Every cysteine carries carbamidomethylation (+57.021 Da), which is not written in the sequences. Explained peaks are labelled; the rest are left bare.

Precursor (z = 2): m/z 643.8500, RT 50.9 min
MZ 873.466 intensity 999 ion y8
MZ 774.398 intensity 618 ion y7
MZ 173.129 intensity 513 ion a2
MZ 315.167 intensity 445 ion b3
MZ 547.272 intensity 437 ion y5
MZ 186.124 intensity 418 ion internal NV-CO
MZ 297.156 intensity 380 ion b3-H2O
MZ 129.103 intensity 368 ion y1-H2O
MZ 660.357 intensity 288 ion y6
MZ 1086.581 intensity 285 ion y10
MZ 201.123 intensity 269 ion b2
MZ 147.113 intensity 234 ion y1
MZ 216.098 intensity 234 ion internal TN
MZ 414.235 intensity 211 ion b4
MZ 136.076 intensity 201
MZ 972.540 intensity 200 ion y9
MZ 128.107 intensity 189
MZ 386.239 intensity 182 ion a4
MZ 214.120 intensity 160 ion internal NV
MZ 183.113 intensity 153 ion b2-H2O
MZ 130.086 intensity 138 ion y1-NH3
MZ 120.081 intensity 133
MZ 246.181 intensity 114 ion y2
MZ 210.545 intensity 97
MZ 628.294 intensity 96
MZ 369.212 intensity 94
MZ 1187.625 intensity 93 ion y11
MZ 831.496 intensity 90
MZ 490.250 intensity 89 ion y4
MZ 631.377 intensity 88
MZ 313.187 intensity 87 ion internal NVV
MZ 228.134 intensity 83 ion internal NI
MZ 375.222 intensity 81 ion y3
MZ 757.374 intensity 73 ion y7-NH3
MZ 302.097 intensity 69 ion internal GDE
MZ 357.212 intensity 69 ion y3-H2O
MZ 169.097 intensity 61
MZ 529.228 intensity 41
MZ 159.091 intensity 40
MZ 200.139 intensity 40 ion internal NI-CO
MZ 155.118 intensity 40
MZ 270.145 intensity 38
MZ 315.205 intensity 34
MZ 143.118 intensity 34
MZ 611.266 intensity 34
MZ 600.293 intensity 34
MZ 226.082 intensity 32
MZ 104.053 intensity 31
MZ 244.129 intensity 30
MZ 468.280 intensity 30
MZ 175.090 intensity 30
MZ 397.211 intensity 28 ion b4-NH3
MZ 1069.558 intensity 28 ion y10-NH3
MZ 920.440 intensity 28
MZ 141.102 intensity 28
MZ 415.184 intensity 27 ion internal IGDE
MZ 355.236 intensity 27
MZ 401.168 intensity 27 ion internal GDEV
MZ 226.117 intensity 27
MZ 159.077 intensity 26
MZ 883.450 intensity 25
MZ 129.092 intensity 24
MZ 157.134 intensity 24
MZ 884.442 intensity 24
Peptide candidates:
#1 VTNVVNIGDEVK (confidence 0.99)
Elemental formula: C55H95N15O20
Intensity explained: 81%
Protein match: 30S ribosomal protein S1 (rpsA, Q18AI4)
Position in protein: 359-370
Species: Clostridioides difficile

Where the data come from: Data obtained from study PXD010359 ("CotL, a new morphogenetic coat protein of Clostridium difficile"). Organism of origin: Clostridioides difficile 630. Recorded for this sample: strain: 630; material: spores; extract: total spore proteins, urea 8 M. Proteins were subjected to digestion with trypsin. Instrument = Q Exactive HF; fragmentation = HCD.